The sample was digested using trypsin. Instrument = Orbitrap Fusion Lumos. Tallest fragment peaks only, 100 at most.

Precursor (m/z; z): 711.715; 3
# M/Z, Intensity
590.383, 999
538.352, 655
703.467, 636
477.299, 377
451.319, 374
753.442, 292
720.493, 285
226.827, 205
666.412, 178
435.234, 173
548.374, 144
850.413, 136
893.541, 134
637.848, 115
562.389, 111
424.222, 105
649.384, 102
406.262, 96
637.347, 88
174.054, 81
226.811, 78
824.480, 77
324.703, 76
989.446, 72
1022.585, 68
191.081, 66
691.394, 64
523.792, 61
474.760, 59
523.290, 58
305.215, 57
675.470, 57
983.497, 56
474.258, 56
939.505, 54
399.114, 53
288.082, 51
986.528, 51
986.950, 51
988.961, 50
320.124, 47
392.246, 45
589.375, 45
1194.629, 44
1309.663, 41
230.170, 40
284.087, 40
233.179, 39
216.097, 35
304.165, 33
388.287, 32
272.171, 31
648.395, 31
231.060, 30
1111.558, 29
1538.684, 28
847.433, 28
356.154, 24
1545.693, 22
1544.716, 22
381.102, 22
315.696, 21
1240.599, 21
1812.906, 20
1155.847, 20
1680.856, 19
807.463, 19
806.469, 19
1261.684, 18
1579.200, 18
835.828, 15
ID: [TMTpro]-TAIIW[Trp->Kynurenin]EGDDASQSK[TMTpro], good
Formula: C80[13C]14H151N19[15N]4O32
Matched peaks: 216.097 (internal SQ), 231.060 (internal DD), 288.082 (internal GDD), 304.165 (internal IW[Trp->Kynurenin]), 305.215 (cleaved tag), 320.124 (internal W[Trp->Kynurenin]E), 324.703 (y3-18^2), 406.262 (b1), 451.319 (y1), 477.299 (b2), 538.352 (y2), 562.389 (a3), 590.383 (b3), 648.395 (y3-18), 649.384 (y3-17), 666.412 (y3), 675.470 (a4), 703.467 (b4), 753.442 (y4), 806.469 (y5-18), 824.480 (y5), 893.541 (b5), 939.505 (y6), 1022.585 (b6), 1111.558 (y8), 1194.629 (b8), 1240.599 (y9), 1309.663 (b9)